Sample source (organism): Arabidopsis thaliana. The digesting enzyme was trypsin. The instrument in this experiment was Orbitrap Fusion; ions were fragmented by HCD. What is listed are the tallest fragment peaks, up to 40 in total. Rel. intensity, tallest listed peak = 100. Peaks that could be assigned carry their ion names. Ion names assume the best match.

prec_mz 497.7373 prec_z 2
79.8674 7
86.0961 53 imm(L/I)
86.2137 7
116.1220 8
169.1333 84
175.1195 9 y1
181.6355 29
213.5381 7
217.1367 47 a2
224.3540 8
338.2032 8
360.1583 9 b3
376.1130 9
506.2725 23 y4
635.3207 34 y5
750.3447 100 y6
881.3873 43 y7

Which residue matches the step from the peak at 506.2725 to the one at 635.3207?
The gap is 129.0482, which matches glutamate (E), residue mass 129.0426.

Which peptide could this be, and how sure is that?
LMDEMLSR
Match probability: 99%

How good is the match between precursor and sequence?
Error in ppm: -2.3 (calculated m/z 497.7384).